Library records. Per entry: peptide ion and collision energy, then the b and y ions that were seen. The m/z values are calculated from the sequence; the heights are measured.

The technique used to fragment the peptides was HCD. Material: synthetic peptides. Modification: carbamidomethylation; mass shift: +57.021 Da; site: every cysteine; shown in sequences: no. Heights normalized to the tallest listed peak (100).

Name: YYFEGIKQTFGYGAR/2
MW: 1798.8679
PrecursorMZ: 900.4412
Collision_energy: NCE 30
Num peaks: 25
175.119 11 y1
303.178 7 y3
327.134 45 b2
466.241 3 y4
474.202 15 b3
514.270 9 y9^2
523.262 13 y5
599.322 14 y11^2
603.245 2 b4
660.266 8 b5
663.844 16 y12^2
670.331 16 y6
737.378 55 y13^2
771.378 35 y7
773.350 6 b6
818.910 21 y14^2
899.437 61 y8
901.445 100 b7
1027.532 75 y9
1029.504 6 b8
1130.552 2 b9
1140.616 12 y10
1197.637 47 y11
1326.680 26 y12
1473.749 16 y13

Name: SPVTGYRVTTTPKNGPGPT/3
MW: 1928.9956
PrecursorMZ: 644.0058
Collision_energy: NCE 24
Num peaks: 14
120.066 4 y1
185.092 26 b2
217.118 13 y2
284.160 22 b3
384.206 13 y8^2
385.208 9 b4
481.259 9 b9^2
582.306 9 b11^2
744.894 9 y14^2
767.405 22 y8
773.405 43 y15^2
823.928 100 y16^2
857.450 9 b17^2
873.463 48 y17^2

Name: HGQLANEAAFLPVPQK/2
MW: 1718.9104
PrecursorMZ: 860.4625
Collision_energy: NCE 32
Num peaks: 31
147.113 3 y1
195.088 13 b2
275.171 5 y2
323.146 9 b3
372.224 100 y3
411.199 2 b8^2
436.230 8 b4
446.717 4 b9^2
471.293 2 y4
507.267 7 b5
520.251 4 b10^2
568.345 22 y5
576.793 2 b11^2
621.310 3 b6
681.429 5 y6
750.353 6 b7
821.390 6 b8
828.498 2 y7
892.427 14 b9
899.535 3 y8
970.572 3 y9
1039.496 20 b10
1099.615 2 y10
1152.580 26 b11
1213.658 4 y11
1249.632 3 b12
1284.695 5 y12
1348.701 17 b13
1397.779 3 y13
1525.837 2 y14
1582.859 3 y15

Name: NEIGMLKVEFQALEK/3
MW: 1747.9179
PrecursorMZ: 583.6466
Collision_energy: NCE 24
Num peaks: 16
147.113 4 y1
244.093 36 b2
357.177 14 b3
460.277 1 y4
482.261 1 y8^2
546.308 4 y9^2
588.335 2 y5
602.850 8 y10^2
668.371 7 y11^2
696.881 100 y12^2
735.404 6 y6
753.423 99 y13^2
817.945 5 y14^2
864.446 6 y7
963.515 7 y8
1091.609 1 y9

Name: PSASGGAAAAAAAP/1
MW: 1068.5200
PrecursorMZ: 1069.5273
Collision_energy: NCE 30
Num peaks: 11
187.108 6 y2
256.129 7 b3
343.161 14 b4
400.183 6 b5
457.204 8 b6
528.241 45 b7
599.278 68 b8
670.315 78 b9
741.353 100 b10
812.390 99 b11
883.427 78 b12

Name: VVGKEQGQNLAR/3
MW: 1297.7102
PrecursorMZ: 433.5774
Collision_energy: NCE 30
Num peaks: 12
175.119 10 y1
199.144 16 b2
246.156 11 y2
359.240 9 y3
473.283 19 y4
522.283 17 y9^2
550.794 100 y10^2
600.328 44 y11^2
601.342 14 y5
658.363 34 y6
786.422 29 y7
915.464 36 y8

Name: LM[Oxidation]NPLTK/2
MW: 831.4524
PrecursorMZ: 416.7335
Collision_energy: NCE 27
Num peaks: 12
147.113 18 y1
248.160 27 y2
261.127 29 b2
360.191 6 y6^2
361.245 5 y3
375.170 15 b3
458.297 44 y4
472.222 7 b4
572.340 100 y5
585.307 3 b5
686.354 3 b6
719.376 71 y6

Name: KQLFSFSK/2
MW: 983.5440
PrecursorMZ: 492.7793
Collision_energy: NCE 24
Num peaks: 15
147.113 18 y1
234.145 21 y2
257.161 10 b2
370.245 10 b3
381.213 7 y3
419.727 10 b7^2
428.732 3 y7^2
468.245 17 y4
517.313 6 b4
604.345 4 b5
615.314 30 y5
728.398 77 y6
751.414 10 b6
838.446 20 b7
856.456 100 y7

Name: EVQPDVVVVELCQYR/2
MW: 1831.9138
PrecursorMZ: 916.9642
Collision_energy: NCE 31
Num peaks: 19
175.119 7 y1
229.118 11 b2
338.182 4 y2
357.177 17 b3
466.241 5 y3
569.257 1 b5
626.271 16 y4
668.325 4 b6
738.879 2 y12^2
739.356 24 y5
767.393 2 b7
868.398 40 y6
967.467 59 y7
1066.535 66 y8
1165.603 55 y9
1264.672 16 y10
1379.699 8 y11
1476.752 100 y12
1604.810 2 y13

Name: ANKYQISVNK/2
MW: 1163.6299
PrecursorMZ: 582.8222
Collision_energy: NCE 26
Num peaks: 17
147.113 22 y1
186.087 13 b2
261.156 46 y2
314.182 18 b3
360.224 16 y3
447.256 46 y4
477.246 29 b4
490.282 71 y8^2
547.304 28 y9^2
605.304 13 b5
688.399 46 y6
718.388 24 b6
805.420 12 b7
851.462 100 y7
904.489 9 b8
979.557 18 y8
1018.532 8 b9